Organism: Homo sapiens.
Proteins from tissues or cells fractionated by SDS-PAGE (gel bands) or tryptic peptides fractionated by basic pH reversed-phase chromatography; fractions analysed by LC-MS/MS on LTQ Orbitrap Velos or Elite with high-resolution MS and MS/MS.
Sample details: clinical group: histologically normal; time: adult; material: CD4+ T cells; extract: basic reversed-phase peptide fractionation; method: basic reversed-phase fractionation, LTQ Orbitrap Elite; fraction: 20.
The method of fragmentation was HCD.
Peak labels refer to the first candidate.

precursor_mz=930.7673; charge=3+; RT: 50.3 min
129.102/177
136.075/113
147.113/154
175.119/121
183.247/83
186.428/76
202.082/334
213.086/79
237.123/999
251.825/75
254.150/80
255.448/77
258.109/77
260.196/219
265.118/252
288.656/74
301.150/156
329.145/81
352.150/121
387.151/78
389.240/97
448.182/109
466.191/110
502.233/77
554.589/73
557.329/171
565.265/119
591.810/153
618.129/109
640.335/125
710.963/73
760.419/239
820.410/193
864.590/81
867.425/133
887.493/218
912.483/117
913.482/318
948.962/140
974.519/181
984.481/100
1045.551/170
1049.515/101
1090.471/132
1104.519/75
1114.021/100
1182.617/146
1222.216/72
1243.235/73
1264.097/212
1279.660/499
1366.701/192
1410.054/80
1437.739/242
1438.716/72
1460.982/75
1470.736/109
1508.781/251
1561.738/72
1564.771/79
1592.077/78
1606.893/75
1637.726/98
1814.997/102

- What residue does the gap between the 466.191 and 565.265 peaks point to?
  The step is 99.074; valine (V) has residue mass 99.068 and matches it.

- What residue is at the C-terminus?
  Lysine (K)

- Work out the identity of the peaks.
  129.102 -> y1-H2O, 136.075 -> imm Y, 147.113 -> y1, 202.082 -> SN internal, 237.123 -> a2, 258.109 -> ADA internal, 260.196 -> y2, 265.118 -> b2, 301.150 -> SNV internal, 329.145 -> ADAA internal, 352.150 -> b3, 387.151 -> EADA internal, 389.240 -> y3, 448.182 -> b4-H2O, 466.191 -> b4, 565.265 -> b5, 591.810 -> y11++, 640.335 -> y12++, 760.419 -> y7, 820.410 -> y16++, 948.962 -> y19++, 974.519 -> y9, 984.481 -> y20++, 1045.551 -> y10, 1104.519 -> y22-H2O++, 1182.617 -> y11, 1279.660 -> y12, 1366.701 -> y13, 1437.739 -> y14, 1508.781 -> y15

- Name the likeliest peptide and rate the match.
  TYSNVEEADAAMAASPHAVDGNTVELK, 99%

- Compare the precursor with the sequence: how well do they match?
  Calculation gives m/z 930.7677, hence an error of -0.5 ppm.

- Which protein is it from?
  Heterogeneous nuclear ribonucleoprotein A0 (HNRNPA0, Q13151), residues 54 to 80.